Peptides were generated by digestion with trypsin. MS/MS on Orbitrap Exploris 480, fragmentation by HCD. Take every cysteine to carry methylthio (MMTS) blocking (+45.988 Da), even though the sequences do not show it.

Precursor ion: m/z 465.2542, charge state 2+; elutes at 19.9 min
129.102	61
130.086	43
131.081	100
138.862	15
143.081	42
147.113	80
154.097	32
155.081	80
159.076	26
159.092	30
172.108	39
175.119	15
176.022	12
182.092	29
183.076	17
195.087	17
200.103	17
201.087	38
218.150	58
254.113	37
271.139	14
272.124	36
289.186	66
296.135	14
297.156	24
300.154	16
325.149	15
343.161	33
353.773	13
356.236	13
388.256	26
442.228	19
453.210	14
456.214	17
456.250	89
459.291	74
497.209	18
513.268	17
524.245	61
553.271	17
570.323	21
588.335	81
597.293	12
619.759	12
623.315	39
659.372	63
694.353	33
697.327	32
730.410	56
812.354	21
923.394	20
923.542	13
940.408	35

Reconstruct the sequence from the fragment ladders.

The precursor ion (m/z 465.2542, charge 2+) has a neutral mass of 928.494 Da.

y series, C-terminal end first, starting from the mass of water plus a proton (19.018):
y1 147.113: +128.095 = K
y2 218.150: +71.037 = A
y3 289.186: +71.036 = A
y4 388.256: +99.070 = V
y5 459.291: +71.035 = A
y6 588.335: +129.044 = E
y7 659.372: +71.037 = A
y8 730.410: +71.038 = A
Gap between the last y ion and the whole peptide (MH+): 199.09 = a gap consistent with A + Q

b ladder, starting at 1.007 for a proton, read from the N-terminus:
b2 200.103: +199.096 = a gap consistent with A + Q
b3 271.139: +71.036 = A

Sequence with mass gaps: {199.096}AAEAVAAK.

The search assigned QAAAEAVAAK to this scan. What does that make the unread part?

QA accounts for the 199.096 gap (calc. 199.096).
The peptide's calculated mass is 928.498 Da.

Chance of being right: 99%
Fragment annotation:
* 147.113 = y1
* 218.150 = y2
* 289.186 = y3
* 388.256 = y4
* 459.291 = y5
* 588.335 = y6
* 659.372 = y7
* 730.410 = y8
* 200.103 = b2
* 271.139 = b3
* 129.102 = y1-H2O
* 130.086 = y1-NH3
* 570.323 = y6-H2O
* 182.092 = b2-H2O
* 183.076 = b2-NH3
* 254.113 = b3-NH3
* 325.149 = b4-NH3
* 453.210 = b5-H2O
* 524.245 = b6-H2O
* 623.315 = b7-H2O
* 694.353 = b8-H2O
* 172.108 = a2
* 456.250 = prec-H2O^2
* 143.081 = int AA
* 201.087 = int AE
* 272.124 = int AAE
* 300.154 = int EAV
* 343.161 = int AAAE